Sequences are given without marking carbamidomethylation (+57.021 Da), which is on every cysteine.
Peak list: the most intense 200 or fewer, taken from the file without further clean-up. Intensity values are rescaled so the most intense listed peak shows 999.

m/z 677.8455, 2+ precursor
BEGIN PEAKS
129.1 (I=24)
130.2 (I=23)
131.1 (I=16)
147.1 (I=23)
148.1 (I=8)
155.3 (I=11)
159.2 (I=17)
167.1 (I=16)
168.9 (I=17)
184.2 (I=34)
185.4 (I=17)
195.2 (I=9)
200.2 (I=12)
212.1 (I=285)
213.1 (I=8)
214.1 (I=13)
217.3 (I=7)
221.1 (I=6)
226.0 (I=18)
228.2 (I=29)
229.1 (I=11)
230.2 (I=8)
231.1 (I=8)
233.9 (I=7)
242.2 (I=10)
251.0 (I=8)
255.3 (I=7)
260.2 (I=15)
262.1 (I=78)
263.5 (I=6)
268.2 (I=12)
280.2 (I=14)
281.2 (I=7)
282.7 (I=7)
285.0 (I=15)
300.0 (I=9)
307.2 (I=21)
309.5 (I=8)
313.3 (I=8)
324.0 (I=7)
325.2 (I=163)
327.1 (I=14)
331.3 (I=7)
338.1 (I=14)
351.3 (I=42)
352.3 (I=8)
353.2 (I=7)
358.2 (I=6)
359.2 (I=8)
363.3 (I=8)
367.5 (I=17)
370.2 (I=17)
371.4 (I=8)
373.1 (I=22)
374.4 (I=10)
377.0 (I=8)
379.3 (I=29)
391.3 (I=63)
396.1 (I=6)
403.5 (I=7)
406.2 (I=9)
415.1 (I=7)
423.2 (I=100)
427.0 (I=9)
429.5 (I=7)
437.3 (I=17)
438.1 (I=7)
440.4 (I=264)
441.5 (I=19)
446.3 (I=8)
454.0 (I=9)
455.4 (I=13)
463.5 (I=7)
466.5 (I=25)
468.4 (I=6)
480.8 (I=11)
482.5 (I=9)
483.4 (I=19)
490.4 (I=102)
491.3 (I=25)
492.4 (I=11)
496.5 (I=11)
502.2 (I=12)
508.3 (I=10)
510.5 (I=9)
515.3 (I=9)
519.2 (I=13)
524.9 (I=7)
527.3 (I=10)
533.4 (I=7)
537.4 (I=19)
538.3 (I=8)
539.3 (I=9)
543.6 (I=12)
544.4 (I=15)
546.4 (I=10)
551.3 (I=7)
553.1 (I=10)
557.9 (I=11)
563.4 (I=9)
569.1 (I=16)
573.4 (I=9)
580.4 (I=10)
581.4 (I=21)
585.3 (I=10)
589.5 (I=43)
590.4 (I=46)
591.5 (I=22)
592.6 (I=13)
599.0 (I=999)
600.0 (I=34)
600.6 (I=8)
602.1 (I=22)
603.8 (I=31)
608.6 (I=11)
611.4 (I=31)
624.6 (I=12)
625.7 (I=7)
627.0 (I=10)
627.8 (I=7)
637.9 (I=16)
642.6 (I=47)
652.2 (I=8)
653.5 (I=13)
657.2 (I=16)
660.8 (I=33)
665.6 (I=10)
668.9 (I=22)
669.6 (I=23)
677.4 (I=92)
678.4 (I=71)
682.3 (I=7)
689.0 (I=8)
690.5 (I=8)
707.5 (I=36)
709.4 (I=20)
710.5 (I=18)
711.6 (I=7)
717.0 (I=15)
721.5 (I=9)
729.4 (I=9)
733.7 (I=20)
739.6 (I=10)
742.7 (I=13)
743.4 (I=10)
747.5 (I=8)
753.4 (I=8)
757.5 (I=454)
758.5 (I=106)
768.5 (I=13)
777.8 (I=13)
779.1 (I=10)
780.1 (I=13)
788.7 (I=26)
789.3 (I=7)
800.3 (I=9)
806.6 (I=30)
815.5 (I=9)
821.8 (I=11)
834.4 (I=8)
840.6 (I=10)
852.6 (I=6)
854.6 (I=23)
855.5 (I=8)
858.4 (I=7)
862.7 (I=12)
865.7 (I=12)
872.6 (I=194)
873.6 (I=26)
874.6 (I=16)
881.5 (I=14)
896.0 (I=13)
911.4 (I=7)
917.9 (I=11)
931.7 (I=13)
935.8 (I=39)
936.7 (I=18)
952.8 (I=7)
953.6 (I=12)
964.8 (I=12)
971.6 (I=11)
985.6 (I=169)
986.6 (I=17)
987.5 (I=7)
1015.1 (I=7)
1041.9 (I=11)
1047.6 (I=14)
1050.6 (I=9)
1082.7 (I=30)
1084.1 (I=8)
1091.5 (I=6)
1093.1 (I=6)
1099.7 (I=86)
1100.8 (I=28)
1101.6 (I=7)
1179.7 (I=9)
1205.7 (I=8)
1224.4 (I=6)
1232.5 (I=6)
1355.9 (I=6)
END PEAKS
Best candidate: ASPNLDPAVVEDK
Assignment confidence: confident
Also possible: none in contention
PTMs: none
Elemental formula: C58H95N15O22
Monoisotopic mass: 1353.6776 Da
Precursor mass error: -0.9 ppm
Intensity explained: 46%
Bond coverage: 10 of 12
Source protein: NADH-quinone oxidoreductase, E subunit (Mchl_1210, B7KQ62)
Location: 287-299
Protein's organism: Methylorubrum extorquens
Order taken from the database: A1-S2, P7-A8
Peak identities: 129.1 y1-18, 147.1 y1, 228.2 a3, 262.1 y2, 379.3 y7(2+), 391.3 y3, 466.5 b5-17, 490.4 y4, 491.3 y4 iso1, 581.4 b6-17, 589.5 y5, 599.0 y11(2+), 668.9 precursor-18(2+), 757.5 y7, 758.5 y7 iso1, 854.6 y8-18, 855.5 y8-18 iso1, 872.6 y8, 873.6 y8 iso1, 985.6 y9, 986.6 y9 iso1, 1082.7 y10-17, 1099.7 y10, 1100.8 y10 iso1

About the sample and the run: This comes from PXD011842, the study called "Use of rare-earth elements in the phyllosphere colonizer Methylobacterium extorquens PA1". The sample originates from Methylorubrum extorquens PA1. The digesting enzyme was trypsin. MS instrument: Orbitrap Fusion | fragmentation: HCD. The fragment scans are low resolution (about ±0.5 m/z).